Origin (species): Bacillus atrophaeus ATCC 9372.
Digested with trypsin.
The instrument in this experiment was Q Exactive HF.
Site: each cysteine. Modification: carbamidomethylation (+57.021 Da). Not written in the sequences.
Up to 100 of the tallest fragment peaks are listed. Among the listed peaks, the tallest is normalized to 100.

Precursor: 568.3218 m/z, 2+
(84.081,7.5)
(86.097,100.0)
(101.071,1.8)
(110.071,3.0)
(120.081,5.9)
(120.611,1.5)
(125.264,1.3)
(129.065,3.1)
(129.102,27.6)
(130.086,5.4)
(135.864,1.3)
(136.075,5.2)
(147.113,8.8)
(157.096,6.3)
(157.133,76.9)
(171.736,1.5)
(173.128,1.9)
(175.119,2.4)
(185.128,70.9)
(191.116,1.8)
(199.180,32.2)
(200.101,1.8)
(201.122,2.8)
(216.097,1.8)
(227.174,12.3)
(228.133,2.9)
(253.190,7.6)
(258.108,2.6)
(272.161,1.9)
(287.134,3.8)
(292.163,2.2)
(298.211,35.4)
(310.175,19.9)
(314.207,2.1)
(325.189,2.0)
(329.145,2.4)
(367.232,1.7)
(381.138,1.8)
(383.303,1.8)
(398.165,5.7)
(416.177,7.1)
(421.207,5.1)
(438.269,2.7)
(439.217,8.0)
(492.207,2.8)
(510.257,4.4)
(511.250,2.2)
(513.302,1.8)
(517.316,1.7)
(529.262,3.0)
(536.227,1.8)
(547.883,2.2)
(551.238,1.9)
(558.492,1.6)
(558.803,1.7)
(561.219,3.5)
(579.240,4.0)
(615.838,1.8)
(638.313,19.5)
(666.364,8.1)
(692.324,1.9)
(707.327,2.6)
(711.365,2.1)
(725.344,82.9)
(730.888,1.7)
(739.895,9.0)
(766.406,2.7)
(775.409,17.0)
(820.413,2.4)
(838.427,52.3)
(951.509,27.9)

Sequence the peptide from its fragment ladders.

Charge 2+ and m/z 568.3218 put the neutral mass of the precursor at 1134.629 Da.

y-ion series, C-terminus onward, starting at 19.018 (water plus a proton):
y1 147.113: +128.095 = K
y2 310.175: +163.062 = Y
y3 439.217: +129.042 = E
y4 510.257: +71.040 = A
y(n) 638.313: +128.056 = a gap that could be Q, or A + G
y(n) 725.344: +87.031 = S
y(n) 838.427: +113.083 = L/I
y(n) 951.509: +113.082 = L/I
MH+ minus the last y ion: 184.13 = a gap that could be A + L/I

b series, read from the N-terminus, beginning at a proton (1.007):
b2 185.128: +184.121 = a gap that could be A + L/I
b3 298.211: +113.083 = L/I

Reading, N- to C-terminus: (184.121 Da)LLS(128.056 Da)AEYK (unresolved stretches are given as masses). I and L are not distinguished.

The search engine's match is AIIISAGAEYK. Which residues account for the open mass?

AI accounts for the 184.121 gap (calc. 184.121).
AG accounts for the 128.056 gap (calc. 128.059).
The whole peptide comes to 1134.628 Da, against 1134.629 measured.

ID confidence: 99%
Fragment matches: 147.113: y1; 310.175: y2; 439.217: y3; 510.257: y4; 638.313: y6; 725.344: y7; 838.427: y8; 951.509: y9; 185.128: b2; 298.211: b3; 129.102: y1-H2O; 130.086: y1-NH3; 292.163: y2-H2O; 421.207: y3-H2O; 707.327: y7-H2O; 820.413: y8-H2O; 157.133: a2; 101.071: int. AG-CO; 129.065: int. AG; 173.128: int. IS-CO; 199.180: int. II-CO; 200.101: int. AGA; 201.122: int. IS; 216.097: int. SAG; 227.174: int. II; 258.108: int. GAE; 272.161: int. ISA; 287.134: int. SAGA; 314.207: int. IIS; 329.145: int. AGAE; 84.081: immonium K-NH3; 86.097: immonium L/I; 136.075: immonium Y